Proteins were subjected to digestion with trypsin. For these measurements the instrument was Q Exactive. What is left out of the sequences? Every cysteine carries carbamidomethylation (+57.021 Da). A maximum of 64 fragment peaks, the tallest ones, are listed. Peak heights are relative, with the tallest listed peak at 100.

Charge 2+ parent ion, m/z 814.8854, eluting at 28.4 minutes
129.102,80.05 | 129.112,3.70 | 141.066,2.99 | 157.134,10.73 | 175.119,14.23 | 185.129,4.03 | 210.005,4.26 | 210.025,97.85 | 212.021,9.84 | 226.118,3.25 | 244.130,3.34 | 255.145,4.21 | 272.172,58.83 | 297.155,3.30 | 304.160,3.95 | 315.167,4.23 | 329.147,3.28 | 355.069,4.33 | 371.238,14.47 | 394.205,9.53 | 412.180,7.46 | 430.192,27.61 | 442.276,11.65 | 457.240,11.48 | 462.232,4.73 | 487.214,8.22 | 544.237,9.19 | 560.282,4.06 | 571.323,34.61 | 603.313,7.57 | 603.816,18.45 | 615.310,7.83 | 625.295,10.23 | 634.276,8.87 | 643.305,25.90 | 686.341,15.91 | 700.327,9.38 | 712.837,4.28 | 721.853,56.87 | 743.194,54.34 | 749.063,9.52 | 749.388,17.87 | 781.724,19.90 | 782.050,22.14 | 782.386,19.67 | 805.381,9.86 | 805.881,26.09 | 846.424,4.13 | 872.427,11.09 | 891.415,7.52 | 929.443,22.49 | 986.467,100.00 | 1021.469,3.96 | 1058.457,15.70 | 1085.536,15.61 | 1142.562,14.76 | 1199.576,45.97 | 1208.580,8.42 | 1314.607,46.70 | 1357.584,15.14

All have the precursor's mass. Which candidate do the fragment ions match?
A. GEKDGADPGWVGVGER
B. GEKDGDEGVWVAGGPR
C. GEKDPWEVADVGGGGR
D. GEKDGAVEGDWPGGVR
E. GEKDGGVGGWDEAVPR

GEKDGGVGGWDEAVPR, labeled E. b and y ions matched in the spectrum: 9 for A, 10 for B, 7 for C, 8 for D and 22 for E.

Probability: 99%
Assignments:
175.119 → y1+
272.172 → y2+
371.238 → y3+
442.276 → y4+
571.323 → y5+
686.341 → y6+
872.427 → y7+
929.443 → y8+
986.467 → y9+
1085.536 → y10+
1142.562 → y11+
1199.576 → y12+
1314.607 → y13+
721.853 → y14++
315.167 → b3+
430.192 → b4+
487.214 → b5+
544.237 → b6+
643.305 → b7+
700.327 → b8+
1058.457 → b11+
1357.584 → b14+
255.145 → y2-NH3+
297.155 → b3-H2O+
412.180 → b4-H2O+
625.295 → b7-H2O+
615.310 → a7+
805.881 → parent-H2O++
244.130 → internal-KD
329.147 → internal-DGGV